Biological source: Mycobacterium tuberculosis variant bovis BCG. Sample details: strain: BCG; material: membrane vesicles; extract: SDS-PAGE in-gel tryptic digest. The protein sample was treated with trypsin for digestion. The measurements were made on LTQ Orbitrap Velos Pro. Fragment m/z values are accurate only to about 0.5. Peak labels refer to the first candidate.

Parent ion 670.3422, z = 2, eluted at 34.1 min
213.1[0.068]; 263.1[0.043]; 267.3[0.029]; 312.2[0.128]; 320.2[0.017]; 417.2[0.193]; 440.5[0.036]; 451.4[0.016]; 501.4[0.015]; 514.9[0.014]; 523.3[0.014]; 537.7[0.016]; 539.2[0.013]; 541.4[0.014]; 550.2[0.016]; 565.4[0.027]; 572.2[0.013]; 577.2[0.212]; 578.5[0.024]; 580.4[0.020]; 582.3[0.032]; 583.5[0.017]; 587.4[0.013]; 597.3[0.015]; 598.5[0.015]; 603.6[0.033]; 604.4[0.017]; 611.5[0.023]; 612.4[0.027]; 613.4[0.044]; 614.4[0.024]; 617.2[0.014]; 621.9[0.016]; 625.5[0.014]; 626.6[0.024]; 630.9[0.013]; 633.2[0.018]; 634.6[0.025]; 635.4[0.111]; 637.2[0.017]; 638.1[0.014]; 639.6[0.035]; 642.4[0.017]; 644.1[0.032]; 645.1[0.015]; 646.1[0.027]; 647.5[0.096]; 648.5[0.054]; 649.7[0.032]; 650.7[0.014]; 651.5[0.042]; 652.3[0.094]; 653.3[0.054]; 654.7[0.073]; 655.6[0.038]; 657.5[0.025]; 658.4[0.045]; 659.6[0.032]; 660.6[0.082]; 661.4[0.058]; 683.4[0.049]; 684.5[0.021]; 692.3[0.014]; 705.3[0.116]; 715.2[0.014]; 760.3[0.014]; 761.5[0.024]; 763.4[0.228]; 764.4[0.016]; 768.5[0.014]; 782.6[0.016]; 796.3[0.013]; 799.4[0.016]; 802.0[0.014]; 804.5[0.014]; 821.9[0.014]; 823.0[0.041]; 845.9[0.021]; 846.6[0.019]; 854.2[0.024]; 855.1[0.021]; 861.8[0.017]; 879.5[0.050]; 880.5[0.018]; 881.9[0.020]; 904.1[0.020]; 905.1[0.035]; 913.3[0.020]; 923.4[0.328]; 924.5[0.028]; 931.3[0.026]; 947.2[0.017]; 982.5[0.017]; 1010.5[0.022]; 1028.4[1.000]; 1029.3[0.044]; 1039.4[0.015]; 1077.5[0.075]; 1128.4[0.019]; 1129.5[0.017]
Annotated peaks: y2+ 263.1, y4+ 417.2, y5+ 577.2, y7+ 705.3, y9+ 931.3, y10+ 1028.4, b2+ 213.1, b3+ 312.2, b6+ 635.4, b8+ 763.4, b9+ 923.4, b11+ 1077.5, prec-H2O++ 661.4, b8+ isotope 764.4, b9+ isotope 924.5, y10+ isotope 1029.3
Ranking:
- VLVPPEGAC(cam)PGPF | secure
PTMs: carbamidomethylation on C9; Matched intensity: 55%; Protein: Uncharacterized HTH-type transcriptional regulator Rv0043c (Rv0043c, P9WMG9); Location: 214-226; Species: Mycobacterium tuberculosis; Precursor neutral mass: 1338.670 Da; Cleavage: one end was not made by the enzyme; Order taken from the database: V1-L2, P5-E6, G7-A8, P10-G11, P12-F13